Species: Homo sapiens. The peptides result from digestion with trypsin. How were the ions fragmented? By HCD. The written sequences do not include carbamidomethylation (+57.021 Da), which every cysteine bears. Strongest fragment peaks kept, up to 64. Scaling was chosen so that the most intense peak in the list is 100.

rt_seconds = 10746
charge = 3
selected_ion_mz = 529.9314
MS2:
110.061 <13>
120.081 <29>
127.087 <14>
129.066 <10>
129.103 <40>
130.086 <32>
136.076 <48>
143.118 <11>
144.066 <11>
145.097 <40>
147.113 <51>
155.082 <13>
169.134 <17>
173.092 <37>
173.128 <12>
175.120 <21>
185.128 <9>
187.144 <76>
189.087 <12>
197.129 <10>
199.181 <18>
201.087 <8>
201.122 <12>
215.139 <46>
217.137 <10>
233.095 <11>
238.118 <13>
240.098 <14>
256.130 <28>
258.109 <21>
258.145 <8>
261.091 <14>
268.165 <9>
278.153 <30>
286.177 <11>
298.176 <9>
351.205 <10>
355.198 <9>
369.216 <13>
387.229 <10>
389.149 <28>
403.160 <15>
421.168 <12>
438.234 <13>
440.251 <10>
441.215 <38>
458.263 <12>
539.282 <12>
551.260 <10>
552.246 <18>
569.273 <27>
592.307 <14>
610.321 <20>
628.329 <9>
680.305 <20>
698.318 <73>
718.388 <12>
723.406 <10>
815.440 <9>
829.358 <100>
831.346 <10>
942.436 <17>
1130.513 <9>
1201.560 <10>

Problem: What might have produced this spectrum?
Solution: {"ATTLASTLMEQYMK": "99%"}

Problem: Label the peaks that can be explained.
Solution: 147.113 [y1] | 278.153 [y2] | 441.215 [y3] | 569.273 [y4] | 698.318 [y5] | 829.358 [y6] | 942.436 [y7] | 1130.513 [y9] | 1201.560 [y10] | 173.092 [b2] | 387.229 [b4] | 458.263 [b5] | 129.103 [y1-H2O] | 130.086 [y1-NH3] | 552.246 [y4-NH3] | 680.305 [y5-H2O] | 155.082 [b2-H2O] | 256.130 [b3-H2O] | 369.216 [b4-H2O] | 440.251 [b5-H2O] | 628.329 [b7-H2O] | 145.097 [a2] | 185.128 [int(LA)] | 187.144 [int(TL-CO)] | 189.087 [int(ST)] | 197.129 [int(TL-H2O)] | 215.139 [int(TL)] | 233.095 [int(ME-CO)] | 240.098 [int(EQ-H2O)] | 258.109 [int(EQ)] | 261.091 [int(ME)] | 268.165 [int(TLA-H2O)] | 286.177 [int(TLA)] | 389.149 [int(MEQ)] | 136.076 [Imm-Y]